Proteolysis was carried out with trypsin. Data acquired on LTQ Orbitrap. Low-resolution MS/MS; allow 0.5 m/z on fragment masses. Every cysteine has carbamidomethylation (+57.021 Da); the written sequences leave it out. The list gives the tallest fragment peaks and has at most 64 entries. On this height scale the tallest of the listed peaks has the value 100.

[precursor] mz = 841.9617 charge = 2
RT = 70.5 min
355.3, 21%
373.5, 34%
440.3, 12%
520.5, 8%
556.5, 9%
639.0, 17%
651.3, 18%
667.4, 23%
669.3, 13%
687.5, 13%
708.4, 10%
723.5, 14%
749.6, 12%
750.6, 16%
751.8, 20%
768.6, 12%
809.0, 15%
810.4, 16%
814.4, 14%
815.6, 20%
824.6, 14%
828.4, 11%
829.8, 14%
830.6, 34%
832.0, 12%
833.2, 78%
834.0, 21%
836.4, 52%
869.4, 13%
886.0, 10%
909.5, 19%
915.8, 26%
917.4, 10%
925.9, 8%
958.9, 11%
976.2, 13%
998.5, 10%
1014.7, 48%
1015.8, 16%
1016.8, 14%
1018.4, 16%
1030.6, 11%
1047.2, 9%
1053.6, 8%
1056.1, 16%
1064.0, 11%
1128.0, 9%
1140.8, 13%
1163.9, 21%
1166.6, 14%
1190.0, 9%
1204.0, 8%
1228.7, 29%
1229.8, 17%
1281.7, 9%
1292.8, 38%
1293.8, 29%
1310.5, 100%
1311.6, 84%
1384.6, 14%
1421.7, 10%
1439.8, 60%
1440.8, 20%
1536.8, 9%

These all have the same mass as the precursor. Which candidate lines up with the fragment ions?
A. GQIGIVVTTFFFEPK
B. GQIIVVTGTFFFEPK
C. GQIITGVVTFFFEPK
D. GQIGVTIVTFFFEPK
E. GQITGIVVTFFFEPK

D fits best. b and y ions matched to peaks: 14 for A, 14 for B, 16 for C, 19 for D and 16 for E.

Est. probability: 0.99
Matched peaks: 355.3 is y3-H2O | 373.5 is y3 | 520.5 is y4 | 556.5 is b6 | 667.4 is y5 | 669.3 is b7 | 749.6 is y13^2 | 750.6 is b8-H2O | 768.6 is b8 | 814.4 is y6 | 833.2 is precursor-H2O^2 | 915.8 is y7 | 1014.7 is y8 | 1015.8 is y8+i | 1163.9 is b11 | 1228.7 is y10 | 1229.8 is y10+i | 1292.8 is b12-H2O | 1310.5 is b12 | 1311.6 is b12+i | 1439.8 is b13 | 1440.8 is b13+i | 1536.8 is b14